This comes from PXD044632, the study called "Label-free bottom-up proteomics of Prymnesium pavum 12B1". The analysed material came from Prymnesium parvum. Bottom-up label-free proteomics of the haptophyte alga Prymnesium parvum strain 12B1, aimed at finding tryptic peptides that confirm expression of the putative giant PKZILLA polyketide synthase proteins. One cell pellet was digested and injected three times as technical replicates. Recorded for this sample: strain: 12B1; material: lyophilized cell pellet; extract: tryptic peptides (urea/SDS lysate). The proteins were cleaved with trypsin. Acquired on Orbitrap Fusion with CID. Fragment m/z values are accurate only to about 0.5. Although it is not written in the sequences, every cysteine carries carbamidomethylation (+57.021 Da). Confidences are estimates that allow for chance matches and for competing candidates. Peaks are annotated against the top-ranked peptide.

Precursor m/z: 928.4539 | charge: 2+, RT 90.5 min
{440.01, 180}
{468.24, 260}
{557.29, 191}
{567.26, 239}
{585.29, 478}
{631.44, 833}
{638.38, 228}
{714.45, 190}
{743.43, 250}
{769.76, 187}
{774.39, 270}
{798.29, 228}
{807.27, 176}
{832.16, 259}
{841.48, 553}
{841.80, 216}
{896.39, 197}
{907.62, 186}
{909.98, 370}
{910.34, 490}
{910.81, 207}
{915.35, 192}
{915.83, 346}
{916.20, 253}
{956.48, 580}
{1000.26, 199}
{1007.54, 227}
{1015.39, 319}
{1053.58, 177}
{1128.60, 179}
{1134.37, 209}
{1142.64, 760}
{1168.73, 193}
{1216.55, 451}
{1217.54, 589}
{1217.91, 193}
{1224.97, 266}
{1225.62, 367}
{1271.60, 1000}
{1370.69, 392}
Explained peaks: 631.44: y7, 841.48: y9 +PL, 956.48: y10 +D, 1142.64: y12 +GE, 1271.60: y13 +E, 1370.69: y14 +V, 585.29: b5, 714.45: b6 +E, 1015.39: b9 +GED, 1225.62: b11 +PL, 468.24: b4-H2O, 567.26: b5-H2O, 557.29: a5, 743.43: a7
Putative peptide: ELGWVEGEDPLPSTAGAK, high
Modifications: none
Calculated mass: 1854.9000 Da
Intensity explained: 49%
Source protein: PH domain-containing protein (AB1Y20_010556, A0AB34IPL7)
Position in protein: 45-62
Species: Prymnesium parvum
Observed mass: 1854.893 Da
Order not shown by the fragments: E1-W4, G7-E8, P10-L11, P12-K18